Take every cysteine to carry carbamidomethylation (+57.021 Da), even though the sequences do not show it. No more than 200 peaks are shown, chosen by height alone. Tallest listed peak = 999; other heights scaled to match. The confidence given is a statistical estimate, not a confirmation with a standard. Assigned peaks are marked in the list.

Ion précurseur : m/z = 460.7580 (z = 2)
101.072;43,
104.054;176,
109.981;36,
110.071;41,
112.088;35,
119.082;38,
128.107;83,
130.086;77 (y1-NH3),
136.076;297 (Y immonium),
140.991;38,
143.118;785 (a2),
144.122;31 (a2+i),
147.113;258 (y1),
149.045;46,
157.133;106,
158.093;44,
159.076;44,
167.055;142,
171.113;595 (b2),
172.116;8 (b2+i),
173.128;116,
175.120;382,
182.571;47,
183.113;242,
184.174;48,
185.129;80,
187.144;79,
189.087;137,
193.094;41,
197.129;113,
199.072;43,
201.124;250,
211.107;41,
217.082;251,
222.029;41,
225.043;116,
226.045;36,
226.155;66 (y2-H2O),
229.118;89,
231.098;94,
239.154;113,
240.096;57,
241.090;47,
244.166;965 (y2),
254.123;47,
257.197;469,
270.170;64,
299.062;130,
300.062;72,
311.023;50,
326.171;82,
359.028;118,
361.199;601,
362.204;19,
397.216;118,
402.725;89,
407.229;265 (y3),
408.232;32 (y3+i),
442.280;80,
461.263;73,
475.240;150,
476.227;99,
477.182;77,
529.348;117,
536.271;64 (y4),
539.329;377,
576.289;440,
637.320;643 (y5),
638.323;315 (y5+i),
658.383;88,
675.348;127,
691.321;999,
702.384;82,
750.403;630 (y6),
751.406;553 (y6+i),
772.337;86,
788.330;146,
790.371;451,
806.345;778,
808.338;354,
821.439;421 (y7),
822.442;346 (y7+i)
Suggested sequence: VALTEYPK
How sure: 0.99
Other candidates: n/a
Modified residues: none; Chemical formula: C43H69N9O13; Precursor error: -0.0 ppm; Backbone bonds with an ion: 7 of 7; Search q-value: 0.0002; Protein match: Dynein heavy chain at 62B (Dhc62B, Q7KVA7); Protein positions: 667-674; Measured neutral mass: 919.501 Da; Order not fixed by the main ion series: none

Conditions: The sample originates from Drosophila melanogaster. Sample conditions: strain: w1118; material: sperm from seminal vesicles; time: 7 days old; medium: cornmeal medium. The sample was digested using trypsin. Spectra from Q Exactive.